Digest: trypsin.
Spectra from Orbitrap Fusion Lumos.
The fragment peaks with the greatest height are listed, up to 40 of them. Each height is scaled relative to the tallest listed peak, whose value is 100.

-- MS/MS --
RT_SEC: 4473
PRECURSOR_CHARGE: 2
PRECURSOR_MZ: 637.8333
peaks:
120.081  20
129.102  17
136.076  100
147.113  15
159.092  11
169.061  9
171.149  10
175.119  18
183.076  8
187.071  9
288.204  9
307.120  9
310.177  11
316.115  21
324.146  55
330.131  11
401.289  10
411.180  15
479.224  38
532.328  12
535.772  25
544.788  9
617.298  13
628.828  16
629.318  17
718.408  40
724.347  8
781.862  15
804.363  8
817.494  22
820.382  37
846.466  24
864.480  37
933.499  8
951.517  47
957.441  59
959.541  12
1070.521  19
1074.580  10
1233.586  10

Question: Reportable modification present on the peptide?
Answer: The answer is yes: acetylation on the N-terminus.

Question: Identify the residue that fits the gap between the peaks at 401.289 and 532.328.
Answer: The separation is 131.039, consistent with methionine (M) at residue mass 131.040.

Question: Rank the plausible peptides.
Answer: {"[Acetyl]-SADLQWMIIR": "99%"}

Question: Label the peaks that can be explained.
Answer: {"159.09": "immonium W", "175.12": "y1", "183.08": "b2-H2O", "288.20": "y2", "316.12": "b3", "401.29": "y3", "532.33": "y4", "628.83": "p-H2O 2+", "629.32": "p-NH3 2+", "718.41": "y5", "846.47": "y6", "1074.58": "y8"}

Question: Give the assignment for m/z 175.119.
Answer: m/z 175.119, ion y1, the last residue (R), charge 1+.

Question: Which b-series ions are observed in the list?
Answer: b3.